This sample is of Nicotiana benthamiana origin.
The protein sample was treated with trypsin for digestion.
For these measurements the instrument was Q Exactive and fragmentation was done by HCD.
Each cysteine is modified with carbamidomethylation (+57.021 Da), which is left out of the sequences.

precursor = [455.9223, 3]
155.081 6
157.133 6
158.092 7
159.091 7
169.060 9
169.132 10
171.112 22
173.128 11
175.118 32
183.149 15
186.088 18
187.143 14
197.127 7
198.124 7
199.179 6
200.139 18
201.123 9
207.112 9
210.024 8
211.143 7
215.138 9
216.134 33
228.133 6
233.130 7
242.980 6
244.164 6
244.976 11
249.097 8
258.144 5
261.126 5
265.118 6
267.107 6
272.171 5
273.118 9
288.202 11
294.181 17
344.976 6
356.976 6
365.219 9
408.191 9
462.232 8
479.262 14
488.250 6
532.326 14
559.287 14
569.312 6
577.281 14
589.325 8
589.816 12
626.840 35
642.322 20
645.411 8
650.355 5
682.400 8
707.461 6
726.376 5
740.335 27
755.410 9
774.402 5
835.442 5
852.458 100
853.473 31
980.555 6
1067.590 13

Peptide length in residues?
The peptide has 12 residues.

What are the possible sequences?
LGQSKPIYNAFK 0.99

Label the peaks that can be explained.
y2: 294.18
y3: 365.22
y4: 479.26
y5: 642.32
y6: 755.41
y7: 852.46
y8: 980.56
y9: 1067.59
y11^2: 626.84
b2: 171.11
y4-NH3: 462.23
y7-NH3: 835.44
y10-H2O^2: 589.33
y10-NH3^2: 589.82
internal GQS: 273.12
internal PIYN: 488.25
internal PIYNA: 559.29

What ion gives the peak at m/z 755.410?
The peak at m/z 755.410 is the ion y6, which here means the last 6 residues (IYNAFK), charge 1+.

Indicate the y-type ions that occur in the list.
y2, y3, y4, y5, y6, y7, y8, y9 and y11.